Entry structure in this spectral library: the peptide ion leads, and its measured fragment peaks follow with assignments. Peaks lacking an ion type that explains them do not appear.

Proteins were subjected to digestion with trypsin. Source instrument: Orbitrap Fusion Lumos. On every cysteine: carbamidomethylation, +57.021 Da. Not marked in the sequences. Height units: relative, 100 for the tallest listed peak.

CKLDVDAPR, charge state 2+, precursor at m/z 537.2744
133.043 10 a1+
175.119 6 y1+
201.123 1 internal LD-CO
229.120 2 internal LD
255.145 10 y2-NH3+
271.122 16 b2-H2O+
272.105 21 b2-NH3+
272.171 5 y2+
289.132 21 b2+
326.183 2 y3-NH3+
343.208 37 y3+
384.206 3 b3-H2O+
402.216 19 b3+
441.208 1 y4-NH3+
448.747 2 y8-NH3++
458.235 14 y4+
517.241 5 b4+
528.270 5 precursor-H2O++
557.302 32 y5+
588.313 4 a5+
616.313 2 b5+
672.330 56 y6+
731.337 5 b6+
785.414 100 y7+
802.382 1 b7+
913.513 3 y8+
1073.539 54 precursor+
Certainty: very strong

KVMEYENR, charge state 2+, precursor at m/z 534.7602
101.107 3 a1+
102.054 3 Imm-E
129.113 3 Imm-R
136.075 5 Imm-Y
158.091 2 y1-NH3+
175.119 11 y1+
200.175 2 a2+
210.159 4 b2-H2O+
211.144 3 b2-NH3+
228.169 3 b2+
261.090 3 internal ME
272.133 3 y2-NH3+
289.160 9 y2+
418.204 2 y3+
421.172 7 y6++
488.246 1 b4+
525.761 4 precursor-H2O++
581.264 16 y4+
710.310 17 y5+
841.348 100 y6+
940.416 48 y7+
1068.510 44 precursor+
Certainty: very strong

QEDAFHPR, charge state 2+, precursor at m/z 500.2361
101.071 6 a1+
102.054 2 Imm-E
110.071 24 Imm-H
112.086 2 Imm-R-NH3
120.081 8 Imm-F
158.092 2 y1-NH3+
175.119 20 y1+
230.113 11 a2+
240.097 11 b2-H2O+
241.081 17 b2-NH3+
255.144 15 y2-NH3+
257.139 4 internal FH-CO
258.107 4 b2+
272.171 100 y2+
285.134 5 internal FH
355.124 10 b3-H2O+
356.108 35 b3-NH3+
356.169 2 internal AFH
392.205 3 y3-NH3+
409.229 46 y3+
426.163 7 b4-H2O+
427.144 18 b4-NH3+
444.172 2 b4+
471.199 3 internal DAFH
556.298 46 y4+
573.229 9 b5-H2O+
627.334 44 y5+
710.291 5 b6-H2O+
725.333 6 y6-NH3+
742.361 83 y6+
853.391 6 y7-H2O+
871.402 16 y7+
Certainty: very strong

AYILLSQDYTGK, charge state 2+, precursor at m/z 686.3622
101.071 3 Imm-Q
129.102 22 y1-H2O+
130.086 5 y1-NH3+
136.075 28 Imm-Y
147.113 10 y1+
186.124 3 y2-H2O+
199.180 21 internal IL-CO
201.123 3 internal LS
204.134 13 y2+
207.112 76 a2+
216.097 5 internal SQ
227.175 16 internal IL
235.107 99 b2+
244.093 3 internal QD
249.160 6 internal YI-CO
277.153 6 internal YI
305.181 28 y3+
331.123 11 internal SQD
340.261 2 internal ILL
348.191 76 b3+
380.145 2 internal DYT
390.238 4 internal YIL
433.281 6 a4+
444.208 5 internal LSQD
450.236 3 y4-H2O+
461.275 17 b4+
468.244 23 y4+
494.189 3 internal SQDY
583.271 20 y5+
694.304 8 y6-NH3+
711.328 15 y6+
780.353 8 y7-H2O+
798.361 100 y7+
893.432 9 y8-H2O+
911.445 95 y8+
1006.518 9 y9-H2O+
1024.528 78 y9+
1137.615 23 y10+
Certainty: very strong